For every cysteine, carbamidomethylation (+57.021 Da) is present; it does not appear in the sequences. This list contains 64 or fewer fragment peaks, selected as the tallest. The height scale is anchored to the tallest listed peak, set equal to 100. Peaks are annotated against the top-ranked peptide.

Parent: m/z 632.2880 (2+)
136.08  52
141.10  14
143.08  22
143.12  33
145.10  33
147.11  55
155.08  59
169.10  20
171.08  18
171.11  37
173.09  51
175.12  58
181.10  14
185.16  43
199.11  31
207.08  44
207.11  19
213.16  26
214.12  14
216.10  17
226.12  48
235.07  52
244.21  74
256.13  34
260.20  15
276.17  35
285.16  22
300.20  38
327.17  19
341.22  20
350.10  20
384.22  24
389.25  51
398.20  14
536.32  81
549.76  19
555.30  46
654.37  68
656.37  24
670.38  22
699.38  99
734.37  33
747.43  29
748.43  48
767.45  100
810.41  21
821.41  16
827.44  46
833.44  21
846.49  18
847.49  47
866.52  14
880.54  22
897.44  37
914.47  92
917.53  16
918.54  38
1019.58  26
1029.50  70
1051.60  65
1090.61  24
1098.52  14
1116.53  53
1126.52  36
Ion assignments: y1 (175.12); y2 (276.17); y3 (389.25); y4 (536.32); y5 (699.38); y6 (827.44); y7 (914.47); y8 (1029.50); y9 (1116.53); b2 (235.07); b3 (350.10); y6-NH3 (810.41); y7-NH3 (897.44); y9-H2O (1098.52); y9-H2O++ (549.76); b2-CH4SO (171.08); a2 (207.08); Y immonium (136.08)
First choice: M(+15.99)SDSQYFLTR
Conf.: firm
Modified residues: oxidation on M1 | Calculated monoisotopic mass: 1262.5601 Da | Precursor mass error: +1.0 ppm | Share of listed intensity explained: 36% | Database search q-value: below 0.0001 | Protein match: G domain-containing protein (EHI_011270, C4M7D6) | Location: 37-46 | Species: Entamoeba histolytica | Measured neutral mass: 1262.561 Da | Residues whose order the peaks leave open: none

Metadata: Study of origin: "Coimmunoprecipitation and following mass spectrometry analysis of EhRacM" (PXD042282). The sample originates from Entamoeba histolytica HM-1:IMSS. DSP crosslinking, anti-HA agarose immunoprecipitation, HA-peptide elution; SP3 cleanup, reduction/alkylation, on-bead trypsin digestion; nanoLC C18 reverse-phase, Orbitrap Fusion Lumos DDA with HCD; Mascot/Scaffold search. Sample conditions: strain: HM-1:IMSS; material: trophozoites; genotype: HA-EhRacM overexpression; treatment: DSP crosslinking; medium: BIS medium; extract: anti-HA co-immunoprecipitation eluate. Cleaved with trypsin. What were the spectra measured on? Orbitrap Fusion Lumos.